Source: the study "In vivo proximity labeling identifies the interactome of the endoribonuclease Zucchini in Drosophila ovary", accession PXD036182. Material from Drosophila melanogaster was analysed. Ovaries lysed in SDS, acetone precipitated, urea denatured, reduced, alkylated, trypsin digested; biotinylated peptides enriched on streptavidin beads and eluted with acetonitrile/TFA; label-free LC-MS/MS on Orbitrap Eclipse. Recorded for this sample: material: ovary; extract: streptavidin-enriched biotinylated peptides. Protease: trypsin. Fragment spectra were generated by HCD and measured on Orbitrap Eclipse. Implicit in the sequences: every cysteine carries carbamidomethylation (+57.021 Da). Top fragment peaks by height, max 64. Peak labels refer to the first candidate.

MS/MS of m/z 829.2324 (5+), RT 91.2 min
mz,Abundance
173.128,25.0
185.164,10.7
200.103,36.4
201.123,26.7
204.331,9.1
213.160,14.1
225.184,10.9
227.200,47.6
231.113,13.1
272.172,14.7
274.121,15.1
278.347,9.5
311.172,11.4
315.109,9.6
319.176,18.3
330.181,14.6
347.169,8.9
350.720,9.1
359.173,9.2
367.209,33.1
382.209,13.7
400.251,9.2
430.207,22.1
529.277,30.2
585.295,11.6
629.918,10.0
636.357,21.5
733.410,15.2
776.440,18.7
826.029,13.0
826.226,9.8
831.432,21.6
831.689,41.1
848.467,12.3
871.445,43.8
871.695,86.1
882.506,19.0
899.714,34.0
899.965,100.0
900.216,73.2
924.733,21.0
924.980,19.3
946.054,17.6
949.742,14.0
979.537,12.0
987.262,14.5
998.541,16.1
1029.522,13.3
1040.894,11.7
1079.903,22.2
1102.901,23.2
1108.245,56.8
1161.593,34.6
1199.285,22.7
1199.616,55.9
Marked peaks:
y6 636.357
y7 733.410
y7++ 367.209
y17++ 946.054
y28+++ 1040.894
y30+++ 1108.245
y31+++ 1161.593
y32+++ 1199.285
b3 200.103
b4 347.169
b5-H2O 430.207
b6-H2O 529.277
a4 319.176
y32+++ isotope 1199.616
Proposed sequence: AGAFTVLCSDEEEAARVMSQVKILIRGLYSNPPVHGAR
Est. probability: 0.60
Measured neutral mass: 4141.126 Da